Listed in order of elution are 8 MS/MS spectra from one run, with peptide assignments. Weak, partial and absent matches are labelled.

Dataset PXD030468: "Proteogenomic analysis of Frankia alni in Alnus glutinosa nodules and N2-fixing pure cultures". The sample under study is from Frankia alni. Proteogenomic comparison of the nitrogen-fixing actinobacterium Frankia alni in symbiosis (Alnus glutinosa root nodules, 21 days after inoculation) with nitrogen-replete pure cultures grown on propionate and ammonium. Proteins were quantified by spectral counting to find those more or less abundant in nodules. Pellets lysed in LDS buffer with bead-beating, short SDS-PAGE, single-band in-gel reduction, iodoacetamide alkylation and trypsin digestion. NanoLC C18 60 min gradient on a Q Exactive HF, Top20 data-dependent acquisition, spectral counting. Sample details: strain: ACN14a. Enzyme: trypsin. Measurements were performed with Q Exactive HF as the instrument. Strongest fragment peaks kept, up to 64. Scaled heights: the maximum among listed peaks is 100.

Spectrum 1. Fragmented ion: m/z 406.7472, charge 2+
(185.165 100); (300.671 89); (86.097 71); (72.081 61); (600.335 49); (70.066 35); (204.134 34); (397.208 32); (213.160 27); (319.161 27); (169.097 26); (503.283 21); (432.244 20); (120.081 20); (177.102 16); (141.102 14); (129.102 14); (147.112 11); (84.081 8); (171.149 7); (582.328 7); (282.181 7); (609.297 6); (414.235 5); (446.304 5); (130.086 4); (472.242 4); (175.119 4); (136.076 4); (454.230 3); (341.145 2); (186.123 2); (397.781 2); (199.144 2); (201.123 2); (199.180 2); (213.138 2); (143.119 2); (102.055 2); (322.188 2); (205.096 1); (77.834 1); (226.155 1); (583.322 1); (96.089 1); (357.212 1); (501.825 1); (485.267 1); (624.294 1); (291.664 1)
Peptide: no confident match

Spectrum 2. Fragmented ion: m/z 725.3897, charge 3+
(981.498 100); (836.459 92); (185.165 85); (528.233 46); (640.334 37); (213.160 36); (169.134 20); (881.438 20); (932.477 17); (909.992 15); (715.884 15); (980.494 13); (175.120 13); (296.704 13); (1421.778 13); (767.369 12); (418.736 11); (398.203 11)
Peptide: no reliable match

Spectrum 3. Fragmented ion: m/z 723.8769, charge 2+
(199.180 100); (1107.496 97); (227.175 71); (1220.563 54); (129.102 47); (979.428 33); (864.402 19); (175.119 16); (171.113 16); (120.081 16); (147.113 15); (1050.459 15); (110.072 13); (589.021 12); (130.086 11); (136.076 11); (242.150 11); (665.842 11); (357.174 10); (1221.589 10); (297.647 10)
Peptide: LIIGADDAESTVSR
How sure: probable
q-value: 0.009
Protein match: Uncharacterized protein (FRAAL6760, Q0RB05)
Annotated peaks:
(199.180 100) (a2); (1107.496 97) (y11); (227.175 71) (b2); (1220.563 54) (y12); (129.102 47) (?); (979.428 33) (y9); (864.402 19) (y8); (175.119 16) (y1); (171.113 16) (int(IG)); (120.081 16) (?); (147.113 15) (?); (1050.459 15) (y10); (110.072 13) (?); (589.021 12) (?); (130.086 11) (?); (136.076 11) (?); (242.150 11) (int(IGA)); (665.842 11) (?); (357.174 10) (int(IGAD)); (1221.589 10) (?); (297.647 10) (?)

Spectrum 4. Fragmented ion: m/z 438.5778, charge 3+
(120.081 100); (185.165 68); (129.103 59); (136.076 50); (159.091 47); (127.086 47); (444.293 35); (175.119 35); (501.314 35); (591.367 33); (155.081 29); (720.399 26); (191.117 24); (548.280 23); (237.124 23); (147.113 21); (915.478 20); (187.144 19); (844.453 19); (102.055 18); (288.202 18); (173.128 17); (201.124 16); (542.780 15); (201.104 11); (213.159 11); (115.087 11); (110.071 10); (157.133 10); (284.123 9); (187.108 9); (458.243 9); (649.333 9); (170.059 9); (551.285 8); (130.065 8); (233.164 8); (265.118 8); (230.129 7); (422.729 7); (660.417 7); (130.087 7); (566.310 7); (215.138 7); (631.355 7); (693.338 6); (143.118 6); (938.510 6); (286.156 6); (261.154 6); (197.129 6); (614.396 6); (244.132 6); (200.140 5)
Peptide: IVWADDLPKTR
How sure: probable
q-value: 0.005
Protein match: Acetate--CoA ligase (acs, Q0RDF8)
Annotated peaks:
(120.081 100) (?); (185.165 68) (a2); (129.103 59) (?); (136.076 50) (?); (159.091 47) (imm W); (127.086 47) (?); (444.293 35) (?); (175.119 35) (y1); (501.314 35) (y4); (591.367 33) (?); (155.081 29) (?); (720.399 26) (?); (191.117 24) (?); (548.280 23) (?); (237.124 23) (?); (147.113 21) (?); (915.478 20) (y8); (187.144 19) (?); (844.453 19) (y7); (102.055 18) (?); (288.202 18) (?); (173.128 17) (?); (201.124 16) (?); (542.780 15) (y9-NH3 2+); (201.104 11) (?); (213.159 11) (b2); (115.087 11) (?); (110.071 10) (?); (157.133 10) (?); (284.123 9) (?); (187.108 9) (?); (458.243 9) (y8 2+); (649.333 9) (?); (170.059 9) (?); (551.285 8) (y9 2+); (130.065 8) (?); (233.164 8) (?); (265.118 8) (?); (230.129 7) (?); (422.729 7) (y7 2+); (660.417 7) (?); (130.087 7) (?); (566.310 7) (?); (215.138 7) (?); (631.355 7) (?); (693.338 6) (?); (143.118 6) (?); (938.510 6) (?); (286.156 6) (?); (261.154 6) (?); (197.129 6) (?); (614.396 6) (y5); (244.132 6) (?); (200.140 5) (?)

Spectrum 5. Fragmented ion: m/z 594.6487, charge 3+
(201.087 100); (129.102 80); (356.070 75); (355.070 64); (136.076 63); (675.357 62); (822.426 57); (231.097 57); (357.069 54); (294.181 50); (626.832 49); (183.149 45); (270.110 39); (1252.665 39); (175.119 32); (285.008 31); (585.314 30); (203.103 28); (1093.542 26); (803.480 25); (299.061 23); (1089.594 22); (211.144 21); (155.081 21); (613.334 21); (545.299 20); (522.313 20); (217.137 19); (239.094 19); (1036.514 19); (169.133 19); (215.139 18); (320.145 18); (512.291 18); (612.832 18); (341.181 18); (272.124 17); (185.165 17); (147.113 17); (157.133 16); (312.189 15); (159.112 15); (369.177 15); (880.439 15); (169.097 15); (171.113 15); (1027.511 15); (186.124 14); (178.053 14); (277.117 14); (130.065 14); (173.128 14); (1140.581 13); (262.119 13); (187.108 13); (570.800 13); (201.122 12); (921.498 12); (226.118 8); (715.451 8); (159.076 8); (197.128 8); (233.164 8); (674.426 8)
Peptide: unassigned

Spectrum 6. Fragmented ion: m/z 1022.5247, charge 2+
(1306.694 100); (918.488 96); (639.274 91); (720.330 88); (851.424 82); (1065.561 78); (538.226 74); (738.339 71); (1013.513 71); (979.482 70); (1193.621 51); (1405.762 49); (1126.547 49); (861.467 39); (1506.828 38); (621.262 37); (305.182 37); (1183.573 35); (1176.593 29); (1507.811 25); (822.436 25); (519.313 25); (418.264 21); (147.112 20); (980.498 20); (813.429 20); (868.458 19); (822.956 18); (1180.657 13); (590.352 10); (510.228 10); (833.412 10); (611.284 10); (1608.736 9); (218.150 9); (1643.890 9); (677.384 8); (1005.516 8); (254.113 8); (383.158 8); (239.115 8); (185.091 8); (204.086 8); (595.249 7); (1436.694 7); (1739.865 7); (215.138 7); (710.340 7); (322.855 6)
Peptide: no confident match

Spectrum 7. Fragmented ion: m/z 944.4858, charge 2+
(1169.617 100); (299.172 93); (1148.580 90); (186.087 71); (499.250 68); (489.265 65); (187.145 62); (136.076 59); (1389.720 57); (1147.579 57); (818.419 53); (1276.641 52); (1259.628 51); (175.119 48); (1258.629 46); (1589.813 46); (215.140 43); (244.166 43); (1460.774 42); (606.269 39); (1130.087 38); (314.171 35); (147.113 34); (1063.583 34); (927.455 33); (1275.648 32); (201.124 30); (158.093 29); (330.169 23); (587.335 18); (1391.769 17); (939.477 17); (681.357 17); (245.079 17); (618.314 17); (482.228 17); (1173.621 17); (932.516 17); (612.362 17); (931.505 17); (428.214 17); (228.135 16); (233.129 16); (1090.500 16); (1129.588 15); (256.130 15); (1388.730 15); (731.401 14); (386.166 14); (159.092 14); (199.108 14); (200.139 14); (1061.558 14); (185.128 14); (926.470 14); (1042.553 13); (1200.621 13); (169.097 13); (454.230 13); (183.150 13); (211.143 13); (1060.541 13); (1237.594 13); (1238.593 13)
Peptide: no reliable match

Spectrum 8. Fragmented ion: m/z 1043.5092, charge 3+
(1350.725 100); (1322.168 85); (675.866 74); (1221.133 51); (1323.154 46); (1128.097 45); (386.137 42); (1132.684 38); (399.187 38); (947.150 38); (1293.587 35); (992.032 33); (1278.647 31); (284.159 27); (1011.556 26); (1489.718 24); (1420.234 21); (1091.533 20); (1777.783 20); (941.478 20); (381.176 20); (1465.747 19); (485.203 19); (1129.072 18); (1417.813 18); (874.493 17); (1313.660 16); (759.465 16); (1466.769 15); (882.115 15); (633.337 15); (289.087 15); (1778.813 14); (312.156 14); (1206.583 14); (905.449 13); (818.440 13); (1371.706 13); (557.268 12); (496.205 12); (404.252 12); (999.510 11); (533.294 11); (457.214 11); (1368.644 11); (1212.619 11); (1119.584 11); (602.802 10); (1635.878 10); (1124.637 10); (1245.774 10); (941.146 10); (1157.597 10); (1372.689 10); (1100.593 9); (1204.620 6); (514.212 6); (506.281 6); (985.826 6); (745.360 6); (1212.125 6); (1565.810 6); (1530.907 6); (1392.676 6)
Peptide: no reliable match